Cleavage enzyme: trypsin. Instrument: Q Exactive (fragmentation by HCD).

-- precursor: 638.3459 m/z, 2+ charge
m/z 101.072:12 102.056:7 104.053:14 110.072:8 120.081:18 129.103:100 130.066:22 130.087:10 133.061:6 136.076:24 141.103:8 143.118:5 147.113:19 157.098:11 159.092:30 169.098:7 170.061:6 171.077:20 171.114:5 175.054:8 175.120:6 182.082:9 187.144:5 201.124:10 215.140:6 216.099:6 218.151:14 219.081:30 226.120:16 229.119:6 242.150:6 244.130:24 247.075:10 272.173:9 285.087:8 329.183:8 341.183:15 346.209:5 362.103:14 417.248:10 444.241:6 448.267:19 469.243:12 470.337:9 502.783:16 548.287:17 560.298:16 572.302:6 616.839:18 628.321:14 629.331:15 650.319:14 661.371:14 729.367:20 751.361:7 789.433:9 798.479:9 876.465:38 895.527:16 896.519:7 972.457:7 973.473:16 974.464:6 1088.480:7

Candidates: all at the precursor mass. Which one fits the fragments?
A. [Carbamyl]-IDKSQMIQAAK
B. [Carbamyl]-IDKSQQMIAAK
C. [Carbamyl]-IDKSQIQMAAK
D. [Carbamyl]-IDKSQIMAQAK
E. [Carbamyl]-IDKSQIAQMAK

Choose D, [Carbamyl]-IDKSQIMAQAK. Compare the matched b and y ions: 9 for A, 8 for B, 9 for C, 11 for D and 9 for E.

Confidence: 90%
Interpreted peaks:
m/z 101.072: imm. Q
m/z 104.053: imm. M
m/z 129.103: a1
m/z 130.087: y1-17
m/z 147.113: y1
m/z 157.098: b1
m/z 201.124: y2-17
m/z 216.099: int(SQ)
m/z 218.151: y2
m/z 242.150: int(QI)
m/z 244.130: a2
m/z 329.183: y3-17
m/z 346.209: y3
m/z 417.248: y4
m/z 469.243: b4-18
m/z 502.783: y9^2
m/z 548.287: y5
m/z 560.298: y10^2
m/z 629.331: parent-18^2
m/z 661.371: y6
m/z 789.433: y7
m/z 876.465: y8